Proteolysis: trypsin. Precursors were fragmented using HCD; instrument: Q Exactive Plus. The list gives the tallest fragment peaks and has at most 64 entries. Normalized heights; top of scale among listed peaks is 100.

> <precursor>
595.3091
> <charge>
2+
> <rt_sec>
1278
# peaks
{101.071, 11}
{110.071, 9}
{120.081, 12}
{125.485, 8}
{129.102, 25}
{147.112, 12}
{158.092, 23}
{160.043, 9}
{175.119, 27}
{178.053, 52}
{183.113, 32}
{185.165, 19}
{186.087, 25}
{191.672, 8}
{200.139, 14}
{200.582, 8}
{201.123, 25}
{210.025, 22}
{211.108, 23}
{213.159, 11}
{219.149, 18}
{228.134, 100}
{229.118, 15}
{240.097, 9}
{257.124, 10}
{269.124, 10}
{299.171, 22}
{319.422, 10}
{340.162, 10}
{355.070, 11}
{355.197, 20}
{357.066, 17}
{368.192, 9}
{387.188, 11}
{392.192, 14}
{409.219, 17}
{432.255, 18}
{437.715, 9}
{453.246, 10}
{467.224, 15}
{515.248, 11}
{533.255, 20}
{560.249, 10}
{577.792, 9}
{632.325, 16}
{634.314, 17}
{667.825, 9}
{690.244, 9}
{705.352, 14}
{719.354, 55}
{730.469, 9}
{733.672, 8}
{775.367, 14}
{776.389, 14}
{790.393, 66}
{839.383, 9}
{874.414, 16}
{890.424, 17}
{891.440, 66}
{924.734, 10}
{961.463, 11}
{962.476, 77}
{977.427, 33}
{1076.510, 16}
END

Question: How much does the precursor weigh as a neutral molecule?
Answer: 1188.604 Da. Working: subtract the proton mass 1.00728 from the m/z, then multiply by 2.

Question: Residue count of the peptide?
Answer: Length: 11 residues.

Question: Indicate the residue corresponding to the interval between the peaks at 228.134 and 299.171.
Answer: The residue mass of alanine (A) is 71.037, which matches the gap of 71.037.

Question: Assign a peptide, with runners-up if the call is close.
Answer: LNATASVEQEK (very strong)

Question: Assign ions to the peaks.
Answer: 101.07 [imm. Q]; 129.10 [y1-H2O]; 147.11 [y1]; 158.09 [int(NA-CO)]; 186.09 [int(NA)]; 200.14 [a2]; 201.12 [int(VE-CO)]; 211.11 [b2-NH3]; 228.13 [b2]; 229.12 [int(VE)]; 299.17 [b3]; 387.19 [y3-NH3]; 437.72 [y8-NH3²⁺]; 453.25 [b5-H2O]; 515.25 [y4-H2O]; 533.26 [y4]; 632.33 [y5]; 719.35 [y6]; 790.39 [y7]; 874.41 [y8-NH3]; 891.44 [y8]; 962.48 [y9]; 1076.51 [y10]

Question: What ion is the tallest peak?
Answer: That peak, m/z 228.134, is b2: the first 2 residues (LN), charge 1+.

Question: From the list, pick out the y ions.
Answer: y1, y4, y5, y6, y7, y8, y9 and y10.